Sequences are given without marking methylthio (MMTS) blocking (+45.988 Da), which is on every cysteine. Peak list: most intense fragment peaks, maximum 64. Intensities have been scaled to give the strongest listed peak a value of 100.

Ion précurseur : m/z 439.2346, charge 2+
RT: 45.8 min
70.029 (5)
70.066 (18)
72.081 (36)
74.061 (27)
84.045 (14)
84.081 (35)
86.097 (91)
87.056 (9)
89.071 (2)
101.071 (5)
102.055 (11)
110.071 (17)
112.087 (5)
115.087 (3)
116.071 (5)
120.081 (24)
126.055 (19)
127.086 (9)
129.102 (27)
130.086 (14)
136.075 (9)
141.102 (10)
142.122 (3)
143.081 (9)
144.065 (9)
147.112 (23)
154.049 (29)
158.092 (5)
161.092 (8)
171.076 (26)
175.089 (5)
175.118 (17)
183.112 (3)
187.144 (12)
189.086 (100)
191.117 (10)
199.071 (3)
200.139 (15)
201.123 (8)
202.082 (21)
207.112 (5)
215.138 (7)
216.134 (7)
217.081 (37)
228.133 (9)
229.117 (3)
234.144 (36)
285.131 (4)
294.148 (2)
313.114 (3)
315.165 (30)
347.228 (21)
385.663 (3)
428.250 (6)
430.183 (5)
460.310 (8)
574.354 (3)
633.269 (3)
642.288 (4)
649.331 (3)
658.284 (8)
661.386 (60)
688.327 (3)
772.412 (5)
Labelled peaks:
m/z 147.112: y1
m/z 234.144: y2
m/z 347.228: y3
m/z 460.310: y4
m/z 574.354: y5
m/z 661.386: y6
m/z 217.081: b2
m/z 129.102: y1-H2O
m/z 130.086: y1-NH3
m/z 216.134: y2-H2O
m/z 772.412: y7-H2O
m/z 199.071: b2-H2O
m/z 189.086: a2
m/z 183.112: int LS-H2O
m/z 200.139: int NL-CO
m/z 201.123: int LS
m/z 202.082: int SN
m/z 228.133: int NL
m/z 315.165: int SNL
m/z 428.250: int SNLL
m/z 84.045: imm. E-H2O
m/z 84.081: imm. K-NH3
m/z 86.097: imm. L/I
m/z 87.056: imm. N
m/z 102.055: imm. E
Plausible peptides:
#1 SESNLLSK: 0.99
Mods: none
Monoisotopic mass: 876.4553 Da
Error: -0.7 ppm
Bond coverage: 6 of 7
Protein's organism: Saccharomyces cerevisiae
Measured neutral mass: 876.455 Da
Order taken from the database: S1-E2

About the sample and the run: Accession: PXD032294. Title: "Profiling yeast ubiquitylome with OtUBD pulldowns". The biological source of the sample is Saccharomyces cerevisiae. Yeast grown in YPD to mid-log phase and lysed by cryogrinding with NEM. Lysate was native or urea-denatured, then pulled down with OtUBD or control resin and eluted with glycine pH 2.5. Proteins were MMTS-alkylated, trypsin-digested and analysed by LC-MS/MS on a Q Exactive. Conditions of this sample: material: whole cell lysate, affinity pulldown eluate; medium: YPD; time: mid-exponential phase. Peptides were produced with trypsin as the protease. Run on Q Exactive.